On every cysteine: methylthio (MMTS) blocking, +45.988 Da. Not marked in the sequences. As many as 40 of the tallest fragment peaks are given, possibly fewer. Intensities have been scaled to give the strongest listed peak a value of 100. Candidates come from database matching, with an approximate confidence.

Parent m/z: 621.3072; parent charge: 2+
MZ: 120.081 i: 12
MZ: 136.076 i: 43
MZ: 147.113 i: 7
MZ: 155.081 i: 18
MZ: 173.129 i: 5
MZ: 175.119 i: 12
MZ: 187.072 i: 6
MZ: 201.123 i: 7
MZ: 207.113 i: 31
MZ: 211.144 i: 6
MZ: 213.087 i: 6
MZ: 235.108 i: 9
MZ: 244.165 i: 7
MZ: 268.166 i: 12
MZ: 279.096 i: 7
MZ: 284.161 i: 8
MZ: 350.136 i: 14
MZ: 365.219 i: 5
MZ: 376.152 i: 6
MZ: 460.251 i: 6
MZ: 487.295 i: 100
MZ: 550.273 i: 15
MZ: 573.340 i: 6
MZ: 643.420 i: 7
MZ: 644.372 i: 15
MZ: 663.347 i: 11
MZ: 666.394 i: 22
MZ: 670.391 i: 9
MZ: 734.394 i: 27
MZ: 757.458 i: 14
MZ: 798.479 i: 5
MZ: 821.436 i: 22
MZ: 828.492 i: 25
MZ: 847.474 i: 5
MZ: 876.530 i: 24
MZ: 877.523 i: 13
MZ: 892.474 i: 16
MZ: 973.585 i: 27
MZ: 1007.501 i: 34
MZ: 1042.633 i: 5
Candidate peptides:
1) AYDASLAMLMR (99%)
Modifications: none
Elemental formula: C53H88N14O16S2
Theoretical neutral mass: 1240.5944 Da
Error: +4.4 ppm
Intensity explained: 29%
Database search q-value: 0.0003
From protein: Translation initiation factor eIF2B subunit gamma (Eif2b3, P70541)
Protein positions: 123-133
Observed mass: 1240.600 Da
Ion assignments: Y immonium (136.076); y1 (175.119); a2 (207.113); b2 (235.108); b3 (350.136); y7 (821.436); y8 (892.474); y9 (1007.501)
Probably mixed in: LSTIALALGVER (2+, m/z 621.88): b2 (201.123); y4 (460.251); y6 (644.372); y7 (757.458); y8 (828.492)

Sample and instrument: The sample analysed here came from Rattus norvegicus. Proteolytic enzyme: trypsin. The fragmentation method was HCD, and the measurements were made on Orbitrap Exploris 480.